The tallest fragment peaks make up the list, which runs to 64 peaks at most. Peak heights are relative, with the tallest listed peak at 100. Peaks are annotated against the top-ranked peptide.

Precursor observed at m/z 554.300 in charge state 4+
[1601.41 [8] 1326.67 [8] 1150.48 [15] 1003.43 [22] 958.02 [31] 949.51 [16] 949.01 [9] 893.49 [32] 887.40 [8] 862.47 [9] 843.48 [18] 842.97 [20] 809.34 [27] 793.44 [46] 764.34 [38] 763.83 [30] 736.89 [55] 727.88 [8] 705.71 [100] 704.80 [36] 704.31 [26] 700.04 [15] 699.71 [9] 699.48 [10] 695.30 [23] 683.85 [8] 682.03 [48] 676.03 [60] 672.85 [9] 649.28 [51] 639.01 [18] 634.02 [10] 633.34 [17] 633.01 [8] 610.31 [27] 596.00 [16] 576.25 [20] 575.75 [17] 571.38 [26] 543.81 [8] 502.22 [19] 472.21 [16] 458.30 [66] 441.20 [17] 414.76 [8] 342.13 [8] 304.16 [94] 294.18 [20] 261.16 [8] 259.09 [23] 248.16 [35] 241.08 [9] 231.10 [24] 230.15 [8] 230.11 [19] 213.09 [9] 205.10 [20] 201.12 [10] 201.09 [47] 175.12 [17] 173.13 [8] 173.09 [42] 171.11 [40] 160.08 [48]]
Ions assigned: 171.11 is b(2) | 230.15 is y(2)-H2O | 248.16 is y(2) | 414.76 is y(7)++ | 458.30 is y(4) | 543.81 is y(9)++ | 571.38 is y(5) | 596.00 is y(15)+++ | 639.01 is y(16)+++ | 672.85 is y(11)++ | 682.03 is y(17)+++ | 699.48 is y(6) | 705.71 is y(18)+++ | 736.89 is y(12)++ | 793.44 is y(13)++ | 842.97 is y(14)++ | 893.49 is y(15)++ | 949.01 is y(16)-H2O++ | 949.51 is y(16)-NH3++ | 958.02 is y(16)++ | 1326.67 is y(11)-H2O
Proposed sequence: VAEETVIKEEEEEKLPLTK [0.99]
Modifications: none | Formula: C97H164N22O36 | Theoretical neutral mass: 2213.1679 Da | Share of listed intensity explained: 39% | Source protein: GA-binding protein subunit beta-2 (GABPB2, Q8TAK5)

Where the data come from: The specimen is from Homo sapiens. The sample: material: peripheral blood mononuclear cell nuclear extract; treatment: none (nuclear proteome); extract: nuclear extract, FASP digest; method: label-free, SAX fractionation; fraction: SAX pH 4. Enzyme: trypsin. Acquired with HCD fragmentation.